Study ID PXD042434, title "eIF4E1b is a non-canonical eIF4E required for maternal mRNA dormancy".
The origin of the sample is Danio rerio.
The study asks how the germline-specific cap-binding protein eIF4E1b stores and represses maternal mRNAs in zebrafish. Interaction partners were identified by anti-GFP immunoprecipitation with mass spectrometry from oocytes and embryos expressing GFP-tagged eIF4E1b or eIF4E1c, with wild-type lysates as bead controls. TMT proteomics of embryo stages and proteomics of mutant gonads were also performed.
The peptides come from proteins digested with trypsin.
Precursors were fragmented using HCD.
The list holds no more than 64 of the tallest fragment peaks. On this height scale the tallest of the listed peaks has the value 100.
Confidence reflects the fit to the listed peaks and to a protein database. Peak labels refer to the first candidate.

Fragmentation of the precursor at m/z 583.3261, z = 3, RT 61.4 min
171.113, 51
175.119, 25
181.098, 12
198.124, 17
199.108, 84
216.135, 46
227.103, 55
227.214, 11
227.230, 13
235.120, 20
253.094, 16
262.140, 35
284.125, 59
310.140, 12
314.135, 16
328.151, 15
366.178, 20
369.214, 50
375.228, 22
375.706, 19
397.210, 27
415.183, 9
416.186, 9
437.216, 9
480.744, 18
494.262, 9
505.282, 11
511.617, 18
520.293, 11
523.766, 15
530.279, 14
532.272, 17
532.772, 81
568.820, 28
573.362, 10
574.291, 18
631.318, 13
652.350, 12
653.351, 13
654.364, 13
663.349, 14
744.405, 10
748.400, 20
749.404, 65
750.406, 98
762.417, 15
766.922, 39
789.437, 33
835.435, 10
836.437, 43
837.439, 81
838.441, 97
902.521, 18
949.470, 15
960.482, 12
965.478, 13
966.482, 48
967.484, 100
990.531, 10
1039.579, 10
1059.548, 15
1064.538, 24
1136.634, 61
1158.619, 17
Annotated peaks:
- y2, 262.140
- y3, 375.228
- y5, 573.362
- y7, 789.437
- y8, 902.521
- y9, 1039.579
- y9++, 520.293
- y10, 1136.634
- y10++, 568.820
- y14++, 766.922
- y14+++, 511.617
- b2, 216.135
- b2-H2O, 198.124
- b2-NH3, 199.108
- int. PEG, 284.125
- int. PEGL, 397.210
- int. PEGLP, 494.262
- int. PEGLPH, 631.318
- int. PHITDV, 663.349
Plausible peptides:
1. SKPEGLPHITDVVLDK (confidence 99%)
PTMs: none
Calculated monoisotopic mass: 1746.9516 Da
Explained intensity: 30%
Backbone bonds with an ion: 8 of 15
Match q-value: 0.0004
Taxon: Danio rerio
Neutral mass: 1746.956 Da